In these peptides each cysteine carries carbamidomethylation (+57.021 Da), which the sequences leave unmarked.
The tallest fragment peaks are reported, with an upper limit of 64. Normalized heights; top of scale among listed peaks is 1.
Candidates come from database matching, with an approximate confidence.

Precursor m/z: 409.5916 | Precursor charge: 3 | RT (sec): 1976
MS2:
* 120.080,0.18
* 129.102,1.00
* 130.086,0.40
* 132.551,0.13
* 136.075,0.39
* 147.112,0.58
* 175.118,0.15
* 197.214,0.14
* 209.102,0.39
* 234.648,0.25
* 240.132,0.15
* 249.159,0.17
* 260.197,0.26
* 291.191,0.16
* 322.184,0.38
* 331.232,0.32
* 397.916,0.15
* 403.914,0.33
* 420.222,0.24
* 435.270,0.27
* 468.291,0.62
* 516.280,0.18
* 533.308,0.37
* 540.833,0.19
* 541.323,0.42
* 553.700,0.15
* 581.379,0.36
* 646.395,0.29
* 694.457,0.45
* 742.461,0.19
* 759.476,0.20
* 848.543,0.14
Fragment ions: y1 +K 147.112; y2 +L 260.197; y3 +A 331.232; y4 +H 468.291; y4++ 234.648; y5 +L 581.379; y5++ 291.191; y6 +L 694.457; b3 +KQY 420.222; b4 +L 533.308; b5 +L 646.395; b6 +L 759.476; b9++ +HAL 540.833; y1-H2O 129.102; y1-NH3 130.086; y9-NH3++ 541.323; b2-NH3 240.132; b2-H2O++ 120.080; b4-NH3 516.280; b6-NH3 742.461; prec-NH3+++ 403.914; int(HA) 209.102; int(LHA) 322.184; int(LLHA) 435.270; imm Y 136.075
What it could be:
* KQYLLLHALK | 0.99
Modifications: none; Formula: C59H99N15O13; Theoretical neutral mass: 1225.7547 Da; Mass error: -1.4 ppm; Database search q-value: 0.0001; Protein match: Cullin-associated NEDD8-dissociated protein 1 (cand-1, G5ED41); Residues: 937-946; Organism: Caenorhabditis elegans; Measured neutral mass: 1225.753 Da

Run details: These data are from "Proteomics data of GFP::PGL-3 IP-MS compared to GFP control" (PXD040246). Biological source: Caenorhabditis elegans. Conditions of this sample: material: embryos; treatment: heat stress (26 °C); extract: GFP-Trap immunoprecipitation. Enzyme: trypsin. The peptide ions were fragmented by HCD; the mass spectrometer was Orbitrap Exploris 480.